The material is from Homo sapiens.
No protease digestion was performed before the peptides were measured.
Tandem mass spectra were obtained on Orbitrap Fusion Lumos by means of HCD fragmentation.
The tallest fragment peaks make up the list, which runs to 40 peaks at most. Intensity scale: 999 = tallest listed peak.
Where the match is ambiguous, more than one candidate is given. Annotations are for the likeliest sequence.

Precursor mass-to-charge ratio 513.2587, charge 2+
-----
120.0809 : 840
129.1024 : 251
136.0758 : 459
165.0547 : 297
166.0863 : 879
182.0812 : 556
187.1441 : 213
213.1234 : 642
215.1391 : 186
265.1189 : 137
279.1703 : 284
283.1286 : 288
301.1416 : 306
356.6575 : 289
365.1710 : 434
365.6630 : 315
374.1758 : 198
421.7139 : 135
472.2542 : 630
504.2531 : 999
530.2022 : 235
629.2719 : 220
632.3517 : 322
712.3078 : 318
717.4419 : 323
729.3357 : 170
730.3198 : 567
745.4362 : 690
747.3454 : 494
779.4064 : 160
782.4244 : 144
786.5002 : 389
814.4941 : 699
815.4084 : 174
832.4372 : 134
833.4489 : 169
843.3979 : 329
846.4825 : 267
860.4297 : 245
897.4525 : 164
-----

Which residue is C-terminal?
F = phenylalanine.

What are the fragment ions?
166.0863 y1
279.1703 y2
782.4244 y6
897.4525 y7
747.3454 b6
374.1758 b6^2+
860.4297 b7
833.4489 y7-CH4SO
530.2022 b4-NH3
629.2719 b5-NH3
729.3357 b6-H2O
730.3198 b6-NH3
365.1710 b6-H2O^2+
365.6630 b6-NH3^2+
843.3979 b7-NH3
421.7139 b7-H2O^2+
832.4372 a7
504.2531 precursor-H2O^2+
187.1441 internal TL-CO
215.1391 internal TL
120.0809 imm(F)

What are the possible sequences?
QDM[+15.9949]RVTLF
Estimated probability: 99%
Close rivals: none

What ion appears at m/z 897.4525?
m/z 897.4525 is labelled y7, which refers to the last 7 residues (DMRVTLF), charge 1+.

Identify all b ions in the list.
b6 and b7.

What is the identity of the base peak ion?
Ion: precursor-H2O^2+. m/z: 504.2531. Corresponds to the whole peptide after loss of water.